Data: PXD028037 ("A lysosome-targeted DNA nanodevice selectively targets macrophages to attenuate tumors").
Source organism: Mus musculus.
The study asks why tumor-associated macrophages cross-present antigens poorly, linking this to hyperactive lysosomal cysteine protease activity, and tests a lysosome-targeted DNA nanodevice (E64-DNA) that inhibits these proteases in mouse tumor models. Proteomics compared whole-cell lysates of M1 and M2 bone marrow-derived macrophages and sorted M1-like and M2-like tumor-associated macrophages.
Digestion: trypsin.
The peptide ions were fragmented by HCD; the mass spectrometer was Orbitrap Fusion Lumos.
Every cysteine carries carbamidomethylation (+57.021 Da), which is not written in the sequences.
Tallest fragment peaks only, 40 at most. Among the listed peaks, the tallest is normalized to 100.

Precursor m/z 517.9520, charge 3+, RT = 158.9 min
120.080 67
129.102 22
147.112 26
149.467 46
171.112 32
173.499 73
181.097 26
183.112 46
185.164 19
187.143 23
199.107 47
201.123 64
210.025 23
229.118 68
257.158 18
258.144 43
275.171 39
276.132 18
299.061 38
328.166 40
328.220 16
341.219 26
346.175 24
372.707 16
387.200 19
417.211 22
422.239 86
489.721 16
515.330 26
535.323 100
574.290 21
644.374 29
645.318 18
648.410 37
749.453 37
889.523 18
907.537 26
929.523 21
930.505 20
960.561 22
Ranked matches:
#1 LDPTFASATLLFQK (99%)
Modifications: none; Chemical formula: C73H114N16O21; Precursor error: -0.2 ppm; Backbone bonds with an ion: 9 of 13; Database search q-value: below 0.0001; Protein match: Xanthine dehydrogenase/oxidase (Xdh, Q00519); Species: Mus musculus; Precursor neutral mass: 1550.834 Da; Residues whose order the peaks leave open: L1-D2, P3-F5, S7-A8
Annotated peaks:
m/z 147.112: y1
m/z 275.171: y2
m/z 422.239: y3
m/z 535.323: y4
m/z 648.410: y5
m/z 749.453: y6
m/z 229.118: b2
m/z 574.290: b5
m/z 645.318: b6
m/z 129.102: y1-H2O
m/z 257.158: y2-H2O
m/z 258.144: y2-NH3
m/z 889.523: y8-H2O
m/z 960.561: y9-H2O
m/z 201.123: a2
m/z 171.112: internal-PT-CO
m/z 181.097: internal-PT-H2O
m/z 199.107: internal-PT
m/z 276.132: internal-FQ
m/z 328.166: internal-PTF-H2O
m/z 328.220: internal-TLL
m/z 346.175: internal-PTF
m/z 417.211: internal-PTFA
m/z 120.080: imm(F)